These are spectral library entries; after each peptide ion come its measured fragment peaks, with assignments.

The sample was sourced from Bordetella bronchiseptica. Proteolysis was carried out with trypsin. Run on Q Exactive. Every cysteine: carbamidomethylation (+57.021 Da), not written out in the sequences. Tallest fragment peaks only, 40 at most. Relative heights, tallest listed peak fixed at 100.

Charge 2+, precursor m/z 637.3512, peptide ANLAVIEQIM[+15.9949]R
[101.071,11] (immonium Q)
[110.072,17]
[119.050,17]
[120.081,65]
[129.103,77]
[130.086,11]
[136.076,18]
[141.066,15]
[147.113,13]
[158.093,15] (a2)
[169.061,18] (b2-NH3)
[169.134,37]
[171.113,13]
[173.129,18]
[175.119,43] (y1)
[185.128,16]
[185.165,18]
[186.088,100] (b2)
[187.108,12]
[197.128,24]
[200.140,11]
[201.123,13]
[234.123,14]
[254.151,11]
[271.177,11] (a3)
[299.172,55] (b3)
[325.187,13]
[353.181,13] (b4-NH3)
[370.209,13] (b4)
[499.300,12] (y4-CH4SO)
[628.342,17] (p-H2O++)
[692.341,16] (y5)
[741.425,43] (y6-CH4SO)
[794.401,15]
[805.426,20] (y6)
[840.497,36] (y7-CH4SO)
[904.488,21] (y7)
[911.532,32] (y8-CH4SO)
[975.521,13] (y8)
[1062.526,16]
Confidence: secure

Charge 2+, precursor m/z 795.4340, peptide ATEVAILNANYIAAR
[102.055,28] (immonium E)
[110.071,11]
[120.081,13]
[129.102,10]
[145.097,12] (a2)
[155.081,50] (b2-H2O)
[159.091,29]
[171.112,16] (internal VA)
[173.092,24] (b2)
[175.119,41] (y1)
[183.076,18]
[183.112,12]
[185.128,12] (internal AI)
[200.103,36]
[201.123,13]
[231.097,14] (internal TE)
[258.124,16]
[284.124,77] (b3-H2O)
[300.155,11] (internal EVA)
[302.134,41] (b3)
[317.192,20] (y3)
[330.164,13] (internal TEV)
[373.166,14]
[383.191,11] (b4-H2O)
[386.180,12]
[401.202,35] (b4)
[414.245,10]
[444.245,10] (a5)
[454.229,20] (b5-H2O)
[472.239,33] (b5)
[515.294,31]
[593.339,11] (y5)
[707.384,18] (y6)
[778.420,24] (y7)
[848.424,13]
[892.461,76] (y8)
[1005.544,100] (y9)
[1034.498,13]
[1118.629,55] (y10)
[1189.668,60] (y11)
Confidence: secure

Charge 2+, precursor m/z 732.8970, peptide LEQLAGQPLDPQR
[101.072,50] (immonium Q)
[102.056,8] (immonium E)
[104.422,9]
[110.072,20]
[115.087,9]
[120.081,45]
[129.103,15]
[130.087,6]
[133.044,6]
[136.076,19]
[142.110,8]
[147.113,9]
[157.133,11] (internal LA-CO)
[158.093,6] (y1-NH3)
[169.133,8]
[175.119,40] (y1)
[185.129,10] (internal LA)
[187.144,38]
[197.128,9]
[207.113,6]
[214.155,11] (internal QL-CO)
[215.139,27] (a2)
[226.118,9] (internal QP)
[240.097,8] (internal EQ-H2O)
[242.150,6] (internal QL)
[243.133,13] (b2)
[258.108,11] (internal EQ)
[265.118,8]
[325.188,7]
[326.170,6] (internal PLD)
[353.182,8] (b3-H2O)
[371.192,35] (b3)
[400.231,100] (y3)
[417.689,6]
[442.231,6] (internal EQLA)
[484.276,7] (b4)
[725.394,35] (y6)
[910.474,30] (y8)
[981.511,28] (y9)
[1094.599,13] (y10)
Confidence: secure

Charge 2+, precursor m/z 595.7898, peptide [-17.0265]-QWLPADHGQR
[101.072,19] (immonium Q)
[102.056,13]
[104.443,17]
[110.072,84] (immonium H)
[112.087,11] (immonium R-NH3)
[117.102,16]
[120.081,47]
[129.103,54]
[130.065,32]
[130.086,16]
[136.076,50]
[141.102,16] (internal PA-CO)
[147.113,23]
[155.081,12]
[158.093,16] (y1-NH3)
[159.076,13]
[159.113,42]
[169.097,15] (internal PA)
[173.129,29]
[175.119,56] (y1)
[185.165,42]
[199.181,11]
[201.123,16]
[213.160,19]
[217.137,13]
[226.118,16]
[228.134,32]
[270.123,21] (a2)
[284.124,23] (internal PAD)
[298.119,22] (b2)
[360.198,22] (y3)
[390.691,41] (y7++)
[497.259,88] (y4)
[612.286,20] (y5)
[642.338,26]
[683.321,30] (y6)
[759.407,11]
[780.376,100] (y7)
[786.448,14]
[899.530,15]
Confidence: secure

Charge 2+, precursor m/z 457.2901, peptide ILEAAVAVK
[102.055,11] (immonium E)
[104.496,12]
[110.072,28]
[116.071,17]
[120.081,100]
[129.103,35] (y1-H2O)
[130.086,22] (y1-NH3)
[136.076,30]
[141.103,8]
[143.082,13]
[143.118,14]
[147.113,35] (y1)
[161.092,12]
[171.113,14]
[175.119,31]
[199.181,78] (a2)
[201.087,11]
[215.139,13]
[227.175,19] (b2)
[233.165,8]
[235.108,9]
[242.149,17] (internal AAV)
[246.182,13] (y2)
[260.197,9]
[263.103,51]
[272.124,20] (internal EAA)
[297.100,9]
[313.189,9] (internal AAVA)
[317.218,28] (y3)
[334.140,18]
[353.181,8]
[371.192,12] (internal EAAV)
[417.964,11]
[442.229,17]
[466.277,48]
[558.360,21] (y6)
[650.405,8]
[687.405,31] (y7)
[727.466,11]
[800.486,17] (y8)
Confidence: secure